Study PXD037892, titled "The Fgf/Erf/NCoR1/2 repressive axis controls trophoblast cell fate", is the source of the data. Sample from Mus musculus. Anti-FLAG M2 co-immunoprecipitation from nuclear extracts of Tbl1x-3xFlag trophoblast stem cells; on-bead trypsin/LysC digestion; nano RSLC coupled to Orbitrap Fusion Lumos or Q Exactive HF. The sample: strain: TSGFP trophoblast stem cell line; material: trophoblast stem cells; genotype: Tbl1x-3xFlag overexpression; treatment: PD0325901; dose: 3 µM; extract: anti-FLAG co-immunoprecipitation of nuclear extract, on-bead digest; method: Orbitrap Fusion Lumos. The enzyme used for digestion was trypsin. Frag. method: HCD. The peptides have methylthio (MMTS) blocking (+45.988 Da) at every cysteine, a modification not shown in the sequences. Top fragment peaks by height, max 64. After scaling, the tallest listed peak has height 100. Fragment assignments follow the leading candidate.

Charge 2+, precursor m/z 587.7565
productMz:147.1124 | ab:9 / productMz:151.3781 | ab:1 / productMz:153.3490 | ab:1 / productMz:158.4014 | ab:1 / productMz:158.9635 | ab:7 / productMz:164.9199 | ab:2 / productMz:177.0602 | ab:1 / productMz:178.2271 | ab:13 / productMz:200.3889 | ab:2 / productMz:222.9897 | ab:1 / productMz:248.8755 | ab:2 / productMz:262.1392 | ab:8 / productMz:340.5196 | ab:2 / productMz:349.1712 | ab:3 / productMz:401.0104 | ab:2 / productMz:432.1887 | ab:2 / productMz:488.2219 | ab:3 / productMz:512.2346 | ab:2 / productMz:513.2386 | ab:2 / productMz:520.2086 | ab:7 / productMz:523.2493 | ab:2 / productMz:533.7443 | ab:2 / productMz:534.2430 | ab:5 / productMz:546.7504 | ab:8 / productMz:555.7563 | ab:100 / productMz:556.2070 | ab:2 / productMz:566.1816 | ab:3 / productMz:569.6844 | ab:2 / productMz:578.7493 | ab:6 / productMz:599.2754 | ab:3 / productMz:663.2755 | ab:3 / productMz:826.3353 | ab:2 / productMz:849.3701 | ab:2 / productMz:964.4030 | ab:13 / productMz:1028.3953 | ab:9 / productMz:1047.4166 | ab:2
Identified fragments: 147.1124 is y1 +K, 262.1392 is y2 +D, 349.1712 is y3 +S, 512.2346 is y4 +Y, 663.2755 is b5, 826.3353 is b6 +Y, 1028.3953 is b8 +SD, 599.2754 is b5-CH4SO, 849.3701 is b7-CH4SO, 964.4030 is b8-CH4SO, 555.7563 is precursor-CH4SO^2, 578.7493 is precursor-H2O^2
Possible sequences:
1. TM(+15.99)REEYSDK | 99%
Modified residues: oxidation on M2
Calculated mass: 1173.4972 Da
Bond coverage: 4 of 8
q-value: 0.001
Protein's organism: Mus musculus
Measured neutral mass: 1173.498 Da